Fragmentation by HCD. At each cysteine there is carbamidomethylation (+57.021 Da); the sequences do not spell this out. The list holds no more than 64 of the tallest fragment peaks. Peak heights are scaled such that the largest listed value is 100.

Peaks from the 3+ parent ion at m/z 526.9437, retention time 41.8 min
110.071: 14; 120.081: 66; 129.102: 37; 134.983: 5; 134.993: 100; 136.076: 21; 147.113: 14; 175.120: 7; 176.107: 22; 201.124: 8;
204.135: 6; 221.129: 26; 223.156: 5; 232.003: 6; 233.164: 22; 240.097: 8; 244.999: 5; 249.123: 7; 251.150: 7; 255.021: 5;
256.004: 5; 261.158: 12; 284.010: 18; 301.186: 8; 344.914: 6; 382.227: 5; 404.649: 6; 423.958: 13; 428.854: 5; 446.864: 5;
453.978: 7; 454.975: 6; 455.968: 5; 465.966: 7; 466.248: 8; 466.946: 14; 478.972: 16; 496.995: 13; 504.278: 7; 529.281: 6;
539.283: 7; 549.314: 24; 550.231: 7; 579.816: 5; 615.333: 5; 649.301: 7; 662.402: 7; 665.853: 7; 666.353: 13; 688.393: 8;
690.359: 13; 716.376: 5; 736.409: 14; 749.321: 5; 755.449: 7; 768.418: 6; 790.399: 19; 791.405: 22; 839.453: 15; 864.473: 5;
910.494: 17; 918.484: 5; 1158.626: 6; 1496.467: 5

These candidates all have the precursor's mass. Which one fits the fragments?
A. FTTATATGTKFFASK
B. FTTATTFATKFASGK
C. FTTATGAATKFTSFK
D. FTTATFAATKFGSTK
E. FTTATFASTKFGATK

The answer is FTTATFAATKFGSTK, option D.

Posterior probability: 99%
Fragment matches:
120.081,imm(F)
129.102,y1-H2O
221.129,a2
910.494,y9
839.453,y8
147.113,y1
301.186,int ATK
539.283,y5
249.123,b2
665.853,y13++
1158.626,y11
768.418,y7
529.281,y10++
579.816,y11++
615.333,y12++
716.376,y14++